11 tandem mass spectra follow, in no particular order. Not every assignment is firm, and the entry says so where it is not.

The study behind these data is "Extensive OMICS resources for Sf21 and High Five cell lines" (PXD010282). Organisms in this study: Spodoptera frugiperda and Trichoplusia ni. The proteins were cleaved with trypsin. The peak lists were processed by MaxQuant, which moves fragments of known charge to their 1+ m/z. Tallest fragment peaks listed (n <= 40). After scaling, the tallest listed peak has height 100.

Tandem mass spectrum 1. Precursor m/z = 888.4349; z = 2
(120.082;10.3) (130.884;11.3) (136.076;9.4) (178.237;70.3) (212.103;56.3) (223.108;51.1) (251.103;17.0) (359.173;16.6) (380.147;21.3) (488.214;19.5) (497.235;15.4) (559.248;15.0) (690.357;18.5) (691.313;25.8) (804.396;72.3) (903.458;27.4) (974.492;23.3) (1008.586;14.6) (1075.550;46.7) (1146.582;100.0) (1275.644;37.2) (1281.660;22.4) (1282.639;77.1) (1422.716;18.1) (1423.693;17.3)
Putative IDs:
1) AAPNFEATAVINGEFN(-nh3)K: less likely, 35%
2) AAPNFEATAVIN(-nh3)GEFNK: less likely, 35%
Annotation (best match): imm(F) (120.082) | internal-PN (212.103) | internal-PNF (359.173) | y5-H2O (559.248) | y6 (691.313) | y7 (804.396) | y8 (903.458) | y9 (974.492) | y10 (1075.550) | y11 (1146.582) | y12 (1275.644) | y13 (1422.716)

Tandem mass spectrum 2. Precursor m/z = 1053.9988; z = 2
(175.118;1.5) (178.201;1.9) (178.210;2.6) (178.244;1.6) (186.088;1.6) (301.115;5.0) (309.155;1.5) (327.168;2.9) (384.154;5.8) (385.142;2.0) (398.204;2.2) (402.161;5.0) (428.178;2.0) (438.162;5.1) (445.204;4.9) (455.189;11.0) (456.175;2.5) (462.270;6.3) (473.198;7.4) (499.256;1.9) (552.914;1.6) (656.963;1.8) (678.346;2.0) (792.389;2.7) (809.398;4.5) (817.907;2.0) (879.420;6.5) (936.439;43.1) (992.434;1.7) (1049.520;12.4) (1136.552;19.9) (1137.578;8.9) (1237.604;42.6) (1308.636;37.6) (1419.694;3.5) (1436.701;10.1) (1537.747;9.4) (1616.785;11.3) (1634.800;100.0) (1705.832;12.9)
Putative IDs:
1) TN(deam)GQAPTQATSIGSNSESLSR: highly likely, 90%
Annotation: y1 (175.118) | internal-GQ (186.088) | internal-N(deam)GQ (301.115) | internal-PTQ-H2O (309.155) | internal-PTQ (327.168) | b4-H2O (384.154) | b4-NH3 (385.142) | internal-QAPT (398.204) | b4 (402.161) | a5 (445.204) | b5-H2O (455.189) | b5-NH3 (456.175) | y4 (462.270) | b5 (473.198) | y6 (678.346) | y7 (792.389) | y16-NH3++ (809.398) | y16++ (817.907) | y8 (879.420) | y9 (936.439) | y10 (1049.520) | y11 (1136.552) | y12 (1237.604) | y13 (1308.636) | y14-NH3 (1419.694) | y14 (1436.701) | y15 (1537.747) | y16-H2O (1616.785) | y16 (1634.800) | y17 (1705.832)

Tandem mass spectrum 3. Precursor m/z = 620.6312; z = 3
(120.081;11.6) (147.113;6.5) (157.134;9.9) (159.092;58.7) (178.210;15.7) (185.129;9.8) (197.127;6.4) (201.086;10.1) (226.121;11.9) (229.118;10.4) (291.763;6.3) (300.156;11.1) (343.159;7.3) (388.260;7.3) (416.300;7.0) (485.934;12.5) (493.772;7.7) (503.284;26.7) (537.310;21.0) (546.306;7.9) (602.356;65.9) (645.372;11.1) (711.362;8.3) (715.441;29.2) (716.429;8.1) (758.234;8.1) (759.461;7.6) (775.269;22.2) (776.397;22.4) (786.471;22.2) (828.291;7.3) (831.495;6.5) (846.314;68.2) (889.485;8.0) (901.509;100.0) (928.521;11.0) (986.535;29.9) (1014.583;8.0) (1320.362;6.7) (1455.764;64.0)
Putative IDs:
1) QN(deam)GAEC(cam)GGAIDAIVDQIK: highly likely, 85%
Annotation: y1 (147.113) | internal-AI-CO (157.134) | internal-AI (185.129) | internal-AE (201.086) | internal-ID (229.118) | internal-AID (300.156) | y3 (388.260) | y4 (503.284) | y5 (602.356) | y6 (715.441) | b8-NH3 (758.234) | b8 (775.269) | y7 (786.471) | b9-H2O (828.291) | b9 (846.314) | y8 (901.509) | y9 (1014.583)

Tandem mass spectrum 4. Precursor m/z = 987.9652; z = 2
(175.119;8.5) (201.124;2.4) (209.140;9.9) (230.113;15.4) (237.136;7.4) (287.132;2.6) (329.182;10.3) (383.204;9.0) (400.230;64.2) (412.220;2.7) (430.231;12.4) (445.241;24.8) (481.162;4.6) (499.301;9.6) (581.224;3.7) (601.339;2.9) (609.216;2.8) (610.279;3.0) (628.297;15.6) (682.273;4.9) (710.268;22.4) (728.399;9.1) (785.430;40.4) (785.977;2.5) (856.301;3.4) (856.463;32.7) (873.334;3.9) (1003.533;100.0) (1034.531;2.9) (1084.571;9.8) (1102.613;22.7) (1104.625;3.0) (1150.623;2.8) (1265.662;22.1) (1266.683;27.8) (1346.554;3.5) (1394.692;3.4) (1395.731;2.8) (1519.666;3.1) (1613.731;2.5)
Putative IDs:
1) TQVTC(triox)EYVFAGGATVPQR: highly likely, 90%
Annotation: y1 (175.119) | internal-VT (201.124) | b2 (230.113) | b3 (329.182) | y3-NH3 (383.204) | y3 (400.230) | b4-H2O (412.220) | b4 (430.231) | internal-VTC(triox)E (481.162) | y4 (499.301) | b5 (581.224) | a6 (682.273) | b6 (710.268) | y7 (728.399) | y8 (785.430) | b7-NH3 (856.301) | y9 (856.463) | b7 (873.334) | y10 (1003.533) | y11 (1102.613) | y12 (1265.662) | y13 (1394.692)

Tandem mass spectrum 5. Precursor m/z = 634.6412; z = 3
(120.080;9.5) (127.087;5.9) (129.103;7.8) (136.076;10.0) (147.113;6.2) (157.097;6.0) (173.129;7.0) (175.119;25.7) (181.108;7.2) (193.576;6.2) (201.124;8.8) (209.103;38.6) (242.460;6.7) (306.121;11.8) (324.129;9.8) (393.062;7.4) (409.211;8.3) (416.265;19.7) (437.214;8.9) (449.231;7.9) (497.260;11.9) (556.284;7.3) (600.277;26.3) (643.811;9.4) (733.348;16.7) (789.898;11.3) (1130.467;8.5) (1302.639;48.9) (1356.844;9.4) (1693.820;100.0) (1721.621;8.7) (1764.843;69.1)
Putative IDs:
1) HADIYPPDAQLQDIQR + a sodium ion in place of a proton (+21.982 Da) (site open): highly likely, 90%
Annotation: imm(Y) (136.076) | y1 (175.119) | a2 (181.108) | b2 (209.103) | b3-H2O (306.121) | b3 (324.129) | y3 (416.265) | b4 (437.214) | y8++ (497.260) | b5 (600.277) | y12++ (733.348) | y13++ (789.898) | y11 (1302.639) | y14 (1693.820) | y15 (1764.843)

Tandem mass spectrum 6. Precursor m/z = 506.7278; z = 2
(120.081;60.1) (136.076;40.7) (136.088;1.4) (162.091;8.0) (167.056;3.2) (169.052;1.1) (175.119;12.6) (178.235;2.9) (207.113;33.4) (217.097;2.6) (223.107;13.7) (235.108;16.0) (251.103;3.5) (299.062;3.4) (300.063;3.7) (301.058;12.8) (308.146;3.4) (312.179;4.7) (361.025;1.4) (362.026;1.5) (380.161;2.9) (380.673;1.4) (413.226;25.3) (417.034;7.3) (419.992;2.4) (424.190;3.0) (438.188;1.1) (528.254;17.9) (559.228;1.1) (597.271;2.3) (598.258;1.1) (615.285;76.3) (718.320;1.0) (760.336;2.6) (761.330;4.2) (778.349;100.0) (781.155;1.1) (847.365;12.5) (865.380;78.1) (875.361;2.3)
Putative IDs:
1) FSYSDTHR: almost certain, 99%
Annotation: imm(F) (120.081) | imm(Y) (136.076) | y1 (175.119) | a2 (207.113) | b2-H2O (217.097) | internal-SY-CO (223.107) | b2 (235.108) | internal-SY (251.103) | y5++ (308.146) | y2 (312.179) | b3-H2O (380.161) | y6-H2O++ (380.673) | y3 (413.226) | y7-H2O++ (424.190) | y4 (528.254) | y5-H2O (597.271) | y5-NH3 (598.258) | y5 (615.285) | y6-H2O (760.336) | y6 (778.349) | y7-H2O (847.365) | y7 (865.380)

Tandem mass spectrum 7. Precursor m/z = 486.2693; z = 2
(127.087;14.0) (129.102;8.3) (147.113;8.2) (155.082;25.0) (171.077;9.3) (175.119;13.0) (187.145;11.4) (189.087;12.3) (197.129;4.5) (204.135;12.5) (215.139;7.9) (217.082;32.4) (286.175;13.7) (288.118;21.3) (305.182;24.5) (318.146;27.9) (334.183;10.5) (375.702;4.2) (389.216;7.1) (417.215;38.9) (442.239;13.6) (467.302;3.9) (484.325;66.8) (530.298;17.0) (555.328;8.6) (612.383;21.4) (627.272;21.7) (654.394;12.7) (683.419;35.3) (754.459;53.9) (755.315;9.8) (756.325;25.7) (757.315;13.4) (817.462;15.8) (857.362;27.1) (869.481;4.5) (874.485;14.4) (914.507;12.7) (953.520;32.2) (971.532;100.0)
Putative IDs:
1) TDAAQPLVR at M+1: almost certain, 99%
Annotation: y1 (175.119) | a2 (189.087) | b2 (217.082) | b3 (288.118) | y4-NH3 (467.302) | y4 (484.325) | y5 (612.383) | y6 (683.419) | y7 (754.459) | y8 (869.481)

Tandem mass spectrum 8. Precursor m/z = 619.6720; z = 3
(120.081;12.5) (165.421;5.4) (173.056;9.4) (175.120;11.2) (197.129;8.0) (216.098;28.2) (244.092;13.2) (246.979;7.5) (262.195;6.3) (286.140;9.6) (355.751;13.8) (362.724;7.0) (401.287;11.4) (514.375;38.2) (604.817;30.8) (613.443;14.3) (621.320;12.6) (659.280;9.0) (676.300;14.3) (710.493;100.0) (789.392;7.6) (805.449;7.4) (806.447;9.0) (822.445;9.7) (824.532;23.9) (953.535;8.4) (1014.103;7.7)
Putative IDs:
1) SQIM(ox)EAINENPVIIIR at M+1: almost certain, 99%
Annotation: y1 (175.120) | internal-PV (197.129) | b2 (216.098) | internal-NE (244.092) | y6++ (355.751) | y3 (401.287) | y4 (514.375) | y5 (613.443) | b6-NH3 (659.280) | b6 (676.300) | y6 (710.493) | b7 (789.392) | y7 (824.532)

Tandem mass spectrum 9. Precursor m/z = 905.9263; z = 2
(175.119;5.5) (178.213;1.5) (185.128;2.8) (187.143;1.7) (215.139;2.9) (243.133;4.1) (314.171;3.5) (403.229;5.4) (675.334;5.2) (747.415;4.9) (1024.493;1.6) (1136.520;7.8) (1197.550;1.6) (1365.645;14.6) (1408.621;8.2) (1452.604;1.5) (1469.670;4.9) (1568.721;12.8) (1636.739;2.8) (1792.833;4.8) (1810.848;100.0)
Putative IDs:
1) LEVPVDTFPSGEDVER + a sodium ion in place of a proton (+21.982 Da) (site open): about even, 40%
Annotation: y1 (175.119) | a2 (215.139) | b2 (243.133) | y3 (403.229) | b6 (675.334) | y10 (1136.520) | b13 (1408.621) | y13 (1469.670) | y14 (1568.721) | b15 (1636.739) | prec (1810.848)

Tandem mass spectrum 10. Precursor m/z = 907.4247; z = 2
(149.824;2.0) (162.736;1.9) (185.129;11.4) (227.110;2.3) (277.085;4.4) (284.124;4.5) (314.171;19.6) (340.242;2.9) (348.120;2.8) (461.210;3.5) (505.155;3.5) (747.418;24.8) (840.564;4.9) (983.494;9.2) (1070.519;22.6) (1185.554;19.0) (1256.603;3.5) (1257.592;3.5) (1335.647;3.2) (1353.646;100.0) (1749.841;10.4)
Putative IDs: unassigned

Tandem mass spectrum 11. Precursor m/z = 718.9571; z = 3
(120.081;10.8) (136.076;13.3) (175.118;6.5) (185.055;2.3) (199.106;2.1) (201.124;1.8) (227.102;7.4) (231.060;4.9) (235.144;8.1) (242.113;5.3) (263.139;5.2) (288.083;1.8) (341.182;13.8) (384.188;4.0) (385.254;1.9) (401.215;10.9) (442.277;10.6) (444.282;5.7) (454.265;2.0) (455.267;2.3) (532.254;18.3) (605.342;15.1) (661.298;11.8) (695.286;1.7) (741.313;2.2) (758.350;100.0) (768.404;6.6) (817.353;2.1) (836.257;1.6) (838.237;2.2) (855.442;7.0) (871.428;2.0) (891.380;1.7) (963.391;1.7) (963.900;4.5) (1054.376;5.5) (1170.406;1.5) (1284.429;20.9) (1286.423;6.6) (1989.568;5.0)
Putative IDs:
1) DDGSFYEFGEDIPEMPER with a sodium ion in place of a proton (+21.982 Da); the site is not settled: highly likely, 90%
Annotation: imm(F) (120.081) | imm(Y) (136.076) | y1 (175.118) | internal-PE-CO (199.106) | internal-PE (227.102) | b2 (231.060) | b3 (288.083) | y3-NH3 (384.188) | y3 (401.215) | y4 (532.254) | y5 (661.298) | y6-NH3 (741.313) | y6 (758.350) | y13++ (817.353) | b7 (836.257) | y7 (871.428) | b11 (1284.429)